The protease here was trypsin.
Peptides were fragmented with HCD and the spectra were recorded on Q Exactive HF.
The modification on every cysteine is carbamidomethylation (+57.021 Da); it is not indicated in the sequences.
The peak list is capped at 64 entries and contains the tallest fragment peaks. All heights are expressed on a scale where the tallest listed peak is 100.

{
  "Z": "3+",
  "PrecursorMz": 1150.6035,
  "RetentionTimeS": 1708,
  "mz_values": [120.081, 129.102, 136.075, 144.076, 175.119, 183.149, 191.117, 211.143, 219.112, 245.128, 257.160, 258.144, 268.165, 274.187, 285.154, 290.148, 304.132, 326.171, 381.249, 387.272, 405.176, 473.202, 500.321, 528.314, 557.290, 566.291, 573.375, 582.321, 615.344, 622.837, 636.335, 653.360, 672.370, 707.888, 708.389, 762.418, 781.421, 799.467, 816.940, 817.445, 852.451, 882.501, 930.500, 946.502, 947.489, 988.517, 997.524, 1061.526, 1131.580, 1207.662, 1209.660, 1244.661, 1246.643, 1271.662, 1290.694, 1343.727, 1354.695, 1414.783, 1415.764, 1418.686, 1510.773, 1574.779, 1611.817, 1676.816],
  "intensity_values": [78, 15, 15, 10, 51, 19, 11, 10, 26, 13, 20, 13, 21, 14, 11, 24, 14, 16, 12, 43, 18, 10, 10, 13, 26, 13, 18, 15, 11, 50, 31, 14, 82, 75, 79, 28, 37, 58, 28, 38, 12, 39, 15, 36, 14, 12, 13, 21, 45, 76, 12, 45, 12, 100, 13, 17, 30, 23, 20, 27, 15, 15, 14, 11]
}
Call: FPIGISFPAGSGLVAFAAATGVM[+15.9949]PLDM[+15.9949]PESVLVR (0.80); alternatively PFIGISFPAGSGLVAFAAATGVM[+15.9949]PLDM[+15.9949]PESVLVR (0.10)
Matched peaks, assuming the first: y1 175.119, y2 274.187, y3 387.272, y5 573.375, y7 799.467, y8 946.502, y9 1061.526, y11 1271.662, y11^2+ 636.335, y12 1418.686, y14 1574.779, b2 245.128, b5 528.314, b6 615.344, b7 762.418, b9 930.500, b12 1131.580, b13 1244.661, b14 1343.727, b15 1414.783, y2-17 257.160, y8-64 882.501, y9-64 997.524, y11-64 1207.662, y12-64 1354.695, a5 500.321, int. PI-28 183.149, int. AF-28 191.117, int. PI 211.143, int. AF 219.112, int. GIS 258.144, int. PIG 268.165, int. AFA 290.148, int. GVM[+15.9949] 304.132, int. PLD 326.171, int. PIGI 381.249, int. M[+15.9949]PLD 473.202, imm(F) 120.081